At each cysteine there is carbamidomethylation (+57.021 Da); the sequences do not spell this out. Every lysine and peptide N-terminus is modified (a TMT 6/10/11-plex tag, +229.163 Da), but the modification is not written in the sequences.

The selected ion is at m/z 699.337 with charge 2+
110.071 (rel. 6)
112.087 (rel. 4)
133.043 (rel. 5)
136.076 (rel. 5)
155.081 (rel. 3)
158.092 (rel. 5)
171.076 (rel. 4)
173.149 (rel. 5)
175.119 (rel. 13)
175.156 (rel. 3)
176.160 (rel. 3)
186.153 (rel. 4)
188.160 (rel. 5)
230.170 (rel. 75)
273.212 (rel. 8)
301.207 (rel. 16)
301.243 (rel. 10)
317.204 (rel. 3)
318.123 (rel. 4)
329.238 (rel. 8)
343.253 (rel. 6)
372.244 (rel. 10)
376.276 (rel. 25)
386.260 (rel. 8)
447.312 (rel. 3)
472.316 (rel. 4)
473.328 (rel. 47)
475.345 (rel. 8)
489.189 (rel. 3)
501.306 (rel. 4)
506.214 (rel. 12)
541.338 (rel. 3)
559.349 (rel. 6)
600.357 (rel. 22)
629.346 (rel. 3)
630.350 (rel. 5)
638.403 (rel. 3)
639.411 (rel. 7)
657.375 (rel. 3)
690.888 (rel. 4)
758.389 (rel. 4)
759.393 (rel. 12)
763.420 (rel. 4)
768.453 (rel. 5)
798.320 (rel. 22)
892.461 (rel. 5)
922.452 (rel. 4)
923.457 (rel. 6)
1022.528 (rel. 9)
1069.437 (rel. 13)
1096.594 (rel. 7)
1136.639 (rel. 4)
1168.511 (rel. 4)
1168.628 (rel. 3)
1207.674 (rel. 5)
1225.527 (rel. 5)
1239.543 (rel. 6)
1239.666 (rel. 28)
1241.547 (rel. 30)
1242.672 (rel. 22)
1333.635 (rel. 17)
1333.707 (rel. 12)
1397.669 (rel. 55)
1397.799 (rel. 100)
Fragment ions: 112.087 imm. R-NH3; 133.043 imm. C(cam); 136.076 imm. Y; 158.092 y1-NH3; 175.119 y1; 230.170 cleaved tag; 301.243 a1; 318.123 y2-NH3; 329.238 b1; 386.260 b2; 489.189 y5-NH3; 506.214 y5; 600.357 b4; 763.420 b5; 798.320 y7; 892.461 b6; 1069.437 y10; 1397.669 precursor
Possible peptides: {"VGVDYEGGGCR": 0.99}
Chemical formula: C55[13C]4H93N16[15N]O20S
Backbone bonds with an ion: 6 of 10
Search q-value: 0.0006
Taxon: Homo sapiens
Neutral mass: 1396.659 Da
Order not fixed by the main ion series: V3-D4, G7-C10

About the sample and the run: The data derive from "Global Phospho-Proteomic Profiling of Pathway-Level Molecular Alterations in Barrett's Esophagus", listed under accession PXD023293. This sample is of Homo sapiens origin. Digestion was done with trypsin. For these measurements the instrument was Q Exactive HF-X. These are deconvoluted peaks, so an ion of higher charge, the precursor included, can appear at its 1+ m/z.